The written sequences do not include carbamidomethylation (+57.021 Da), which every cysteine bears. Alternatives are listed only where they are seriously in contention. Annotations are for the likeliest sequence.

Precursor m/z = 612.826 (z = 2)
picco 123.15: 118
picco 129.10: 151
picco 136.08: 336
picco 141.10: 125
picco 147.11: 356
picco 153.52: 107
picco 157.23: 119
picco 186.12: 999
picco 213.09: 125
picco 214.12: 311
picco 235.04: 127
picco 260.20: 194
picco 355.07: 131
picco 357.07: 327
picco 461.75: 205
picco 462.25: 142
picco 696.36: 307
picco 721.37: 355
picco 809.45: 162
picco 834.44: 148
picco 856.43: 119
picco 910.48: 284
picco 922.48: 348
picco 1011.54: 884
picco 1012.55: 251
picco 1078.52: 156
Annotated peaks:
147.11 y_1 +K
462.25 y_4 +SLD
696.36 y_6 +FS
809.45 y_7 +L
910.48 y_8 +T
1011.54 y_9 +T
214.12 b_2 +NV
1078.52 b_10
129.10 y_1-H2O
186.12 a_2
Call: NVTTLFSSLDK [99%]
Modified residues: none | Elemental formula: C54H89N13O19 | Calculated mass: 1223.6398 Da | Intensity explained: 54% | Bonds covered: 6 of 10 | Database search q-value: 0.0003 | Protein match: DNA, SC012 (AO090012000247, Q2UDA9) | Residues: 60-70 | Precursor neutral mass: 1223.637 Da | Residues the ladder does not order: N1-V2, F6-S7, S8-D10

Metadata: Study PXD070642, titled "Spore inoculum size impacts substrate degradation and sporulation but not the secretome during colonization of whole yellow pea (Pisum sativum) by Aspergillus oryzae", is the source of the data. Organisms in this study: Lathyrus oleraceus and Aspergillus oryzae RIB40. Sample details: material: aqueous extract of colonized pea; time: 7 days; medium: whole yellow pea (solid-state fermentation). The proteins underwent trypsin digestion. The instrument in this experiment was Orbitrap Exploris 480.